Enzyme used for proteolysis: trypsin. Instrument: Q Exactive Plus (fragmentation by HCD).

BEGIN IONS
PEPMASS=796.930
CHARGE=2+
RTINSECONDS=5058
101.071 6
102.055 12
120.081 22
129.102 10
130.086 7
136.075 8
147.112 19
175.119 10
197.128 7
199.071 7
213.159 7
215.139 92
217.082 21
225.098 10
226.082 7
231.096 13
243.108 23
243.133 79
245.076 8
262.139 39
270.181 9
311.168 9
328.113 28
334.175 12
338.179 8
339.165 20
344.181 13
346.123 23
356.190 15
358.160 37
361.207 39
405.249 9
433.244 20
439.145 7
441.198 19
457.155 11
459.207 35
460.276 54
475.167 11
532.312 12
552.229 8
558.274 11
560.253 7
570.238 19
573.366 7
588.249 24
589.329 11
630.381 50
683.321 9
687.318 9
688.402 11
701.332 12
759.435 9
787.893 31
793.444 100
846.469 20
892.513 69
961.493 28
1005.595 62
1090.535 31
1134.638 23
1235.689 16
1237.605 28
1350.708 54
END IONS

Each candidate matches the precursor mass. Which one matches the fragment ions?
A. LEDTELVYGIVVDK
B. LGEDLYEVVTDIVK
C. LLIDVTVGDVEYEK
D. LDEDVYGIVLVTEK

Option A, LEDTELVYGIVVDK. Series b and y, matched ions: 16 for A, 1 for B, 1 for C and 3 for D.

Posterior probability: 90%
Marked peaks:
- 147.112: y1
- 262.139: y2
- 361.207: y3
- 460.276: y4
- 630.381: y6
- 793.444: y7
- 892.513: y8
- 1005.595: y9
- 1134.638: y10
- 1235.689: y11
- 1350.708: y12
- 243.133: b2
- 358.160: b3
- 459.207: b4
- 588.249: b5
- 701.332: b6
- 129.102: y1-H2O
- 130.086: y1-NH3
- 344.181: y3-NH3
- 441.198: b4-H2O
- 570.238: b5-H2O
- 683.321: b6-H2O
- 215.139: a2
- 560.253: a5
- 199.071: internal DT-H2O
- 213.159: internal LV
- 217.082: internal DT
- 231.096: internal TE
- 245.076: internal ED
- 270.181: internal GIV
- 328.113: internal EDT-H2O
- 334.175: internal YGI
- 346.123: internal EDT
- 433.244: internal LVYG
- 475.167: internal EDTE
- 102.055: imm(E)
- 136.075: imm(Y)